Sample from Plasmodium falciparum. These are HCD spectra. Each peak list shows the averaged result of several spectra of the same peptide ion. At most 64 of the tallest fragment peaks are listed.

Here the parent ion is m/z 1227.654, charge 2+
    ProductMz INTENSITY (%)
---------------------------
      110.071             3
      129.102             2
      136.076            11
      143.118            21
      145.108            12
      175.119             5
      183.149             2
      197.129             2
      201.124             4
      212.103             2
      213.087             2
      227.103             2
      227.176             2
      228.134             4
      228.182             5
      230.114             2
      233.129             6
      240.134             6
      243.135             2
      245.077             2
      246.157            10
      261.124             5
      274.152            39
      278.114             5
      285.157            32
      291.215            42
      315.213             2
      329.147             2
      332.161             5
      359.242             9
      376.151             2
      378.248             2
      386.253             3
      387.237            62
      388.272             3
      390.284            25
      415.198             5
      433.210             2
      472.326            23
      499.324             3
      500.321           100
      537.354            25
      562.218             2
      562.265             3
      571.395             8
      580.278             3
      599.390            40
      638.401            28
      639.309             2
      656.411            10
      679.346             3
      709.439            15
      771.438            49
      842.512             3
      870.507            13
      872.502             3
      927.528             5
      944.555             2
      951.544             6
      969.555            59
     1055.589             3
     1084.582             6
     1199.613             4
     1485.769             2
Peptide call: (+144.10)-EILVGDVGQTVDDPYATFVK(+144.10)
Assignment confidence: firm, 99%
Formula: C106[13C]6H176N24[15N]2O35; Monoisotopic mass: 2453.2933 Da; Share of listed intensity explained: 89%; Cleavages seen: 18 of 19; Order not fixed by the main ion series: T10-V11
Peak annotations:
136.076: imm. Y
145.108: intact tag
201.124: internal TV
212.103: internal QT-H2O
213.087: internal DP
227.176: internal IL
230.114: internal QT
233.129: internal PY-CO
246.157: a1
261.124: internal PY
274.152: b1
285.157: internal VGQ
291.215: y1
329.147: internal GDVG
332.161: internal PYA
359.242: a2
376.151: internal DPY
387.237: b2
390.284: y2
433.210: internal PYAT
472.326: a3
500.321: b3
537.354: y3
571.395: a4
580.278: internal PYATF
599.390: b4
638.401: y4
656.411: b5
679.346: internal PYATFV
709.439: y5
771.438: b6
842.512: a7
870.507: b7
872.502: y6
927.528: b8
951.544: y7-H2O
969.555: y7
1055.589: b9
1084.582: y8
1199.613: y9
1485.769: b13